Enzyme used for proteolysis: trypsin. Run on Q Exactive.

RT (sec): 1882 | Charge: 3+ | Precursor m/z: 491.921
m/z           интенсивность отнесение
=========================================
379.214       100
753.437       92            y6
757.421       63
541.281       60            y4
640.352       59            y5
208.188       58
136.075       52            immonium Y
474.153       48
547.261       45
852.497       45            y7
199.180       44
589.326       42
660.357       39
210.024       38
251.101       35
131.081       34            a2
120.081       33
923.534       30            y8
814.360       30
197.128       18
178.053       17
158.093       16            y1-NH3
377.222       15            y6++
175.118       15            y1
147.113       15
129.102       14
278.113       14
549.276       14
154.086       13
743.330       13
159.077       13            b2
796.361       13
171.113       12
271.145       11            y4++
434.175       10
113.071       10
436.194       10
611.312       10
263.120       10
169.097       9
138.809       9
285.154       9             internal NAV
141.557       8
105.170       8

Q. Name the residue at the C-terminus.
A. Arginine, R.

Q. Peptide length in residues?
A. It has 13 residues.

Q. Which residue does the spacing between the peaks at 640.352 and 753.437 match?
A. Taking the difference yields 113.085, in agreement with leucine or isoleucine (L/I), residue mass 113.084.

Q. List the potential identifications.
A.
  ASDYNAVLVHQTR, probability 0.99

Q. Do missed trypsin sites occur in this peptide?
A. The peptide contains none.

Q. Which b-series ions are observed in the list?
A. b2.

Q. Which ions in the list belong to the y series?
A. y1, y4, y5, y6, y7 and y8.

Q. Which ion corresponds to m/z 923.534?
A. Ion: y8. m/z: 923.534. Corresponds to the last 8 residues (AVLVHQTR), charge 1+.